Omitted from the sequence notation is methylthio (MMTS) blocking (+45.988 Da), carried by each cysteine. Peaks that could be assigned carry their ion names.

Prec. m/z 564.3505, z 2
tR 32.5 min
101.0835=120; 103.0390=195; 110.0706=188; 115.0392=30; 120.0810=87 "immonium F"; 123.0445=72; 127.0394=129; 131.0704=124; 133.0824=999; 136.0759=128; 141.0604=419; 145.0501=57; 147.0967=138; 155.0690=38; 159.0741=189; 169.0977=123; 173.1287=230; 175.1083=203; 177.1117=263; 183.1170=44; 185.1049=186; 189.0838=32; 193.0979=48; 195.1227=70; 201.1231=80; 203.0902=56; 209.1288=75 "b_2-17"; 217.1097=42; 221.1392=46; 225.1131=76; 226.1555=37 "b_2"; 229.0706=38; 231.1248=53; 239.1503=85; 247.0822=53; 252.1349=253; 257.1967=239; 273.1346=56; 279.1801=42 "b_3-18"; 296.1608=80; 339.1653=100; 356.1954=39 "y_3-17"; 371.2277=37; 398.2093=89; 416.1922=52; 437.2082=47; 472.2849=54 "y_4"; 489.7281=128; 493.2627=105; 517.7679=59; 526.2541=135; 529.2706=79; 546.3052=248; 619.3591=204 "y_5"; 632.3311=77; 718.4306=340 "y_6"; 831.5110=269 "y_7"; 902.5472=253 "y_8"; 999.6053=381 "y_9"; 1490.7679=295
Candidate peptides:
#1 KPAIVFVPTR, 99%
Calculated monoisotopic mass: 1126.6863 Da | Mass error: +0.2 ppm | Bond coverage: 6 of 9 | Observed mass: 1126.686 Da | Residues the ladder does not order: V7-R10

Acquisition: The biological source of the sample is Arabidopsis thaliana. Conditions of this sample: extract: anti-GFP immunoprecipitation. Protease for the digest: trypsin. Instrument used: Orbitrap Exploris 480.